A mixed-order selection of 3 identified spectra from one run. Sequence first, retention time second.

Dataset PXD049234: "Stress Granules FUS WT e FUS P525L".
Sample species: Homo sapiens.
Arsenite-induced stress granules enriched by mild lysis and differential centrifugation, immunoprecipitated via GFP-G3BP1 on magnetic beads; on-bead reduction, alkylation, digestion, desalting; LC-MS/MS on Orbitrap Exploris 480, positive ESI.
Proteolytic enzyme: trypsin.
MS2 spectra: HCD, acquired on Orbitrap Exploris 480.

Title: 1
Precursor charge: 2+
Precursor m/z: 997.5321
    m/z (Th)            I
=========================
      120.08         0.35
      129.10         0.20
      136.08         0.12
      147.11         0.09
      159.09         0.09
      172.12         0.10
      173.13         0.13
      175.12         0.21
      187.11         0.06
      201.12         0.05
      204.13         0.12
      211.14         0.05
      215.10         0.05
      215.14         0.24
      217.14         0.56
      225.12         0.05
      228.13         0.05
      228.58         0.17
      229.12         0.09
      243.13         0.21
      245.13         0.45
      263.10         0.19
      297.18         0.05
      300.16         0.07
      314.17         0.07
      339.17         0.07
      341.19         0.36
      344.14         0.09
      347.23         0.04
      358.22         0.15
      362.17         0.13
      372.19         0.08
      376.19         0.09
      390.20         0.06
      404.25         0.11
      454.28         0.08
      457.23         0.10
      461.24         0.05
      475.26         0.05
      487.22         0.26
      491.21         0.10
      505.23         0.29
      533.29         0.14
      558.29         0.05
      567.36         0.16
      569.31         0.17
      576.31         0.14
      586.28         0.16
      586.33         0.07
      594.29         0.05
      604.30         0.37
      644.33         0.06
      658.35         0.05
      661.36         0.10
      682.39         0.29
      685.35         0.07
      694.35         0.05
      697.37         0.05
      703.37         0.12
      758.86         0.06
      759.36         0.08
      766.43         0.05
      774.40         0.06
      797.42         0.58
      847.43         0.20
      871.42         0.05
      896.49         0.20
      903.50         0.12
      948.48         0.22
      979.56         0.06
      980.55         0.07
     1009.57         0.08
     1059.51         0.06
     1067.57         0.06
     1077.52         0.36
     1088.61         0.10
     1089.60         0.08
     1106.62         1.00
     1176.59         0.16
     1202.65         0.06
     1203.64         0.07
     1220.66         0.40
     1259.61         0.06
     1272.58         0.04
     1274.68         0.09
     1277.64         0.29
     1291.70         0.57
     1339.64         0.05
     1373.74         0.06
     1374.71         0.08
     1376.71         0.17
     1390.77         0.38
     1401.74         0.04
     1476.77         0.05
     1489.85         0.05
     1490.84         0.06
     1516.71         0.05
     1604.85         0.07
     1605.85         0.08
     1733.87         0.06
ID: ELFDVVANPLVN(+0.98)DLIHGK
Certainty: high
Next best: none
Ions assigned:
147.11 → y1 +K
204.13 → y2 +G
341.19 → y3 +H
454.28 → y4 +I
567.36 → y5 +L
682.39 → y6 +D
797.42 → y7 +N(+0.98)
896.49 → y8 +V
1009.57 → y9 +L
1106.62 → y10 +P
1220.66 → y11 +N
1291.70 → y12 +A
1390.77 → y13 +V
1489.85 → y14 +V
243.13 → b2 +EL
390.20 → b3 +F
505.23 → b4 +D
604.30 → b5 +V
703.37 → b6 +V
774.40 → b7 +A
129.10 → y1-18
187.11 → y2-17
1088.61 → y10-18
1089.60 → y10-17
1202.65 → y11-18
1203.64 → y11-17
1274.68 → y12-17
1373.74 → y13-17
225.12 → b2-18
372.19 → b3-18
487.22 → b4-18
586.28 → b5-18
685.35 → b6-18
871.42 → b8-17
215.14 → a2
576.31 → a5
201.12 → int(DL-28)
211.14 → int(PL)
215.10 → int(DV)
229.12 → int(DL)
263.10 → int(FD)
314.17 → int(DVV)
344.14 → int(N(+0.98)DL)
362.17 → int(FDV)
376.19 → int(LFD)
457.23 → int(N(+0.98)DLI)
461.24 → int(FDVV)
475.26 → int(LFDV)
120.08 → imm F
RT (min): 39.4

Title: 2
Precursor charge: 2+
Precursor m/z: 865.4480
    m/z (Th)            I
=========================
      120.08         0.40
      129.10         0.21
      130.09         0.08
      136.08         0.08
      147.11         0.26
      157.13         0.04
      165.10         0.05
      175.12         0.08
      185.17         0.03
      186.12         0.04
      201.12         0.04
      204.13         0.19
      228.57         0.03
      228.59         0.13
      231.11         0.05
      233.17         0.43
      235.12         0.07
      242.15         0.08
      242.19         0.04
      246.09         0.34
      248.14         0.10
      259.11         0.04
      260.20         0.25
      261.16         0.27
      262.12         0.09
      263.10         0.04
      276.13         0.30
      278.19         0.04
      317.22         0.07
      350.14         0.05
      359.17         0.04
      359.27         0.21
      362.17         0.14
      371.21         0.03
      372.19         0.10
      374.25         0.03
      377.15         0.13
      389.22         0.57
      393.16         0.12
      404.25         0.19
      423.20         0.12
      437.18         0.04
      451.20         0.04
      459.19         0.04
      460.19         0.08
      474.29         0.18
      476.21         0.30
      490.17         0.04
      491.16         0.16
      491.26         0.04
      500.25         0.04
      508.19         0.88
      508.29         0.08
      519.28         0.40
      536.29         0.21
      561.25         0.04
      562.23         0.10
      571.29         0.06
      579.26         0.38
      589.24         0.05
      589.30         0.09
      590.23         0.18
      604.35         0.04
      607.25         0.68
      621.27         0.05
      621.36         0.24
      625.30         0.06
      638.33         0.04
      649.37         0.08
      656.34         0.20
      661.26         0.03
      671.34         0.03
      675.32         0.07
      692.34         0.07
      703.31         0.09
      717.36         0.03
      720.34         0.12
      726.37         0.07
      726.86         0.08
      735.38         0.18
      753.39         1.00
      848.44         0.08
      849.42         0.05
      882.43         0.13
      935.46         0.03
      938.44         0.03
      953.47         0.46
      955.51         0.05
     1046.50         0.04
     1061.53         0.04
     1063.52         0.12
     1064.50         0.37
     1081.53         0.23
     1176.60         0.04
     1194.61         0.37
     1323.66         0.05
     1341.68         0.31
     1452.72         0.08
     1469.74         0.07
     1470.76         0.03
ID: LFQFLQAEPHN(+0.98)SLGK
Certainty: high
Next best: none
Ions assigned:
147.11 → y1 +K
204.13 → y2 +G
317.22 → y3 +L
404.25 → y4 +S
519.28 → y5 +N(+0.98)
656.34 → y6 +H
753.39 → y7 +P
882.43 → y8 +E
953.47 → y9 +A
1081.53 → y10 +Q
1194.61 → y11 +L
1341.68 → y12 +F
671.34 → y12(2+)
1469.74 → y13 +Q
261.16 → b2 +LF
389.22 → b3 +Q
536.29 → b4 +F
649.37 → b5 +L
129.10 → y1-18
130.09 → y1-17
186.12 → y2-18
638.33 → y6-18
935.46 → y9-18
1063.52 → y10-18
1064.50 → y10-17
1176.60 → y11-18
589.30 → y11-17(2+)
1323.66 → y12-18
1452.72 → y13-17
726.37 → y13-18(2+)
726.86 → y13-17(2+)
371.21 → b3-18
372.19 → b3-17
233.17 → a2
508.29 → a4
201.12 → int(SL)
235.12 → int(PH)
242.15 → int(LQ)
248.14 → int(FQ-28)
276.13 → int(FQ)
350.14 → int(PHN(+0.98))
423.20 → int(FQF)
437.18 → int(PHN(+0.98)S)
120.08 → imm F
RT (min): 32.1

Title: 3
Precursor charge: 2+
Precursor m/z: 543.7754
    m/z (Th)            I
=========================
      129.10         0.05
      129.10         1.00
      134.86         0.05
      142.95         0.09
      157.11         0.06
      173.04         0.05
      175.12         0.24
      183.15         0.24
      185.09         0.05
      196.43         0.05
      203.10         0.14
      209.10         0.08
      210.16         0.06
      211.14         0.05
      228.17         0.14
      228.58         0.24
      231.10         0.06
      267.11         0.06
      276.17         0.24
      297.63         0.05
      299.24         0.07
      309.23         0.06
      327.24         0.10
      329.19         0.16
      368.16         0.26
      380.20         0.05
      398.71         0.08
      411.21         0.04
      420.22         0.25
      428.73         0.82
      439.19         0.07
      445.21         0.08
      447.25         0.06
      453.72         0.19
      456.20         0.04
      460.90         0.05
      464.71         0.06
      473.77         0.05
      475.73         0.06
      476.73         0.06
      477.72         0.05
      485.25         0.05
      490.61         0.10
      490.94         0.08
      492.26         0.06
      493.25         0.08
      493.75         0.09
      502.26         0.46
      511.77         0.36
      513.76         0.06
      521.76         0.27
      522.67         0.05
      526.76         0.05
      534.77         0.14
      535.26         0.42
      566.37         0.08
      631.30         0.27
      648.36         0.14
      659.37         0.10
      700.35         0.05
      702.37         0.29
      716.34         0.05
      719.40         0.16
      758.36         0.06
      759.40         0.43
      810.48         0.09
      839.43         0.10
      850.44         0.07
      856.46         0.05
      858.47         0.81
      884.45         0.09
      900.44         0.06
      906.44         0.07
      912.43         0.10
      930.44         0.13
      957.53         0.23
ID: TEHAYRPGR
Certainty: high
Next best: none
Ions assigned:
175.12 → y1 +R
329.19 → y3 +PG
648.36 → y5 +YR
719.40 → y6 +A
856.46 → y7 +H
428.73 → y7(2+)
493.25 → y8(2+) +E
231.10 → b2 +TE
368.16 → b3 +H
439.19 → b4 +A
758.36 → b6 +YR
912.43 → b8 +PG
157.11 → y1-18
702.37 → y6-17
839.43 → y7-17
420.22 → y7-17(2+)
203.10 → a2
534.77 → parent-18(2+)
535.26 → parent-17(2+)
493.75 → y8(2+) M+1
RT (min): 13.1